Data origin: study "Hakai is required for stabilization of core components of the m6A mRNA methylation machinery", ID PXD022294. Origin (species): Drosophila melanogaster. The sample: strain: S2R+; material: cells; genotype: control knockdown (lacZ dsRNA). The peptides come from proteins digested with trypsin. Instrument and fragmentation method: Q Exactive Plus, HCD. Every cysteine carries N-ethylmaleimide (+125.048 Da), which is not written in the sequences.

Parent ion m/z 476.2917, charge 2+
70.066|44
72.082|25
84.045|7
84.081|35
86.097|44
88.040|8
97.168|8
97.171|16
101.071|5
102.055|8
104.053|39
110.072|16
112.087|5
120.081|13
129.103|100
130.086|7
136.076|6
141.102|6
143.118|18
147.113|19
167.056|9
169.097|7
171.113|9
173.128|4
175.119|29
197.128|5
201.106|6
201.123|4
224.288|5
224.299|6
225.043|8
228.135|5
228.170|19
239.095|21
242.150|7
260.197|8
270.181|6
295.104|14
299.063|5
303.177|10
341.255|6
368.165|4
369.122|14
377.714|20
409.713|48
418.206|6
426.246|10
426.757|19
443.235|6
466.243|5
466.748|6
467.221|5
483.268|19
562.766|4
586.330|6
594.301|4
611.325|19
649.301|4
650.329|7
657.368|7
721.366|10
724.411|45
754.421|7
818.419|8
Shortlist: {"VKLQGPPGR": "confident"}
Calculated monoisotopic mass: 950.5661 Da
Precursor mass error: +2.8 ppm
Bond coverage: 6 of 8
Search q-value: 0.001
Measured neutral mass: 950.569 Da
Order taken from the database: P6-G8
Fragment matches:
70.07  imm P
72.08  imm V
84.05  imm Q-NH3
84.08  imm K-NH3
86.10  imm L/I
101.07  imm Q
112.09  imm R-NH3
175.12  y1
228.17  b2
341.26  b3
426.25  y4
426.76  y8^2
466.24  y5-NH3
483.27  y5
594.30  y6-NH3
611.33  y6
724.41  y7